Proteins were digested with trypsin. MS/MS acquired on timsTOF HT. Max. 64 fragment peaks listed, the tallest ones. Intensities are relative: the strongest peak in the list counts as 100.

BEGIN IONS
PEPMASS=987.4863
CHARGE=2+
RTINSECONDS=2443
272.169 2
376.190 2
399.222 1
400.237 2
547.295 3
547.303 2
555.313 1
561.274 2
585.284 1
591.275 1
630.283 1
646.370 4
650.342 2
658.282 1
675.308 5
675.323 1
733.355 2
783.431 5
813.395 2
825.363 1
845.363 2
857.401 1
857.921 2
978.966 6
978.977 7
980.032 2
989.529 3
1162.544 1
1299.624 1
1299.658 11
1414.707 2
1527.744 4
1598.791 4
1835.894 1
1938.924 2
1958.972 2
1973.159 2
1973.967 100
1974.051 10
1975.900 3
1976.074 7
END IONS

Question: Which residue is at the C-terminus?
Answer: R = arginine.

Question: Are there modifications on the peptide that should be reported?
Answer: No, nothing to report.

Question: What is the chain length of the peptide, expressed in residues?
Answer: Residues: 17.

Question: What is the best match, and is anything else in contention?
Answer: FLDANNPNGTFHVFQPR [99%]

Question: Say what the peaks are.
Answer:
p 1973.967
y11 1299.658
p-NH3²⁺ 978.966
b6 675.308
y6 783.431
y14 1598.791
y13 1527.744
y5 646.370
y4 547.295
b5 561.274
y3 400.237
y11²⁺ 650.342
b3 376.190
y2 272.169
y15²⁺ 857.401
b6-NH3 658.282

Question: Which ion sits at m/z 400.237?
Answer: It is y3 at m/z 400.237: the last 3 residues (QPR), charge 1+.

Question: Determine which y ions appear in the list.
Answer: y2, y3, y4, y5, y6, y11, y13, y14 and y15.

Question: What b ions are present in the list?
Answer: b3, b5 and b6.

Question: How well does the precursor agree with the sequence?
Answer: With a calculated m/z of 987.4845, the error comes to +1.8 ppm.